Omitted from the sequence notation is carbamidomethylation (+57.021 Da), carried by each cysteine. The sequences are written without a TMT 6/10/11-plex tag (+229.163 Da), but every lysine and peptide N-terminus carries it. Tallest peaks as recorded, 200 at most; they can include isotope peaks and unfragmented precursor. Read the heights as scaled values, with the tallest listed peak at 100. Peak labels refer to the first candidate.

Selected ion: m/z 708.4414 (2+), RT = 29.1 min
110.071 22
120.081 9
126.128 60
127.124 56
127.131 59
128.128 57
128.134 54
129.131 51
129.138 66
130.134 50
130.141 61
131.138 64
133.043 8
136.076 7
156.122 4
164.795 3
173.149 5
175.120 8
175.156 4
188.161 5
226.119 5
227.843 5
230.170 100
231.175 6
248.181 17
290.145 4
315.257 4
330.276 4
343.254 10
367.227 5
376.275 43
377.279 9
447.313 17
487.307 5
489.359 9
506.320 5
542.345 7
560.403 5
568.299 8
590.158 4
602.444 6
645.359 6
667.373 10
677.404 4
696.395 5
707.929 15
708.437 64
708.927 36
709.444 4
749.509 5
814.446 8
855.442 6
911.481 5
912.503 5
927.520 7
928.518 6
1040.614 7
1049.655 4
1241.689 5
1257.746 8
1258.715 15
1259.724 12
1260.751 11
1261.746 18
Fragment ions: immonium H = 110.071; immonium F = 120.081; reporter ion = 126.128; reporter ion = 127.124; reporter ion = 127.131; reporter ion = 128.128; reporter ion = 128.134; reporter ion = 129.131; reporter ion = 129.138; reporter ion = 130.134; reporter ion = 130.141; reporter ion = 131.138; tag ion = 230.170; tag ion 13C = 231.175; b1 = 367.227; y1 = 376.275; y1 13C = 377.279; y2 = 489.359; b3 = 568.299; y3 = 602.444; b4 = 667.373; parent(2+) = 708.437; y4 = 749.509; b5 = 814.446; b6 = 927.520; b6 13C = 928.518; b7 = 1040.614; y7 = 1049.655
Candidates, best first:
#1 HNSVFLIK, probability 99%
Chemical formula: C61[13C]8H112N14[15N]2O15
Intensity explained: 76%
Cleavages seen: 6 of 7
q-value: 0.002
Protein's organism: Homo sapiens
Measured neutral mass: 1414.868 Da
Termini: one end was not made by the enzyme
Residues whose order the peaks leave open: N2-S3

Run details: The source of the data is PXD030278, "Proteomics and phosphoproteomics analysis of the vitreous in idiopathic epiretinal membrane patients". The sample originates from Homo sapiens. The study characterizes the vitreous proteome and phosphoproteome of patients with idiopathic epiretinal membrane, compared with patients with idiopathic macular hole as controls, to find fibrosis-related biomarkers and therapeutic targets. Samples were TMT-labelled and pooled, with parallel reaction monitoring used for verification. Vitreous lysed with protease and phosphatase inhibitors, acetone-precipitated, trypsin-digested, TMT-labelled, high-pH RP fractionated into 9 fractions, IMAC phosphopeptide enrichment; nanoLC-MS/MS on Orbitrap Exploris 480 with FAIMS, DDA HCD. Sample details: material: vitreous humor. Enzyme used for proteolysis: trypsin. Run on Orbitrap Exploris 480, fragmented with HCD.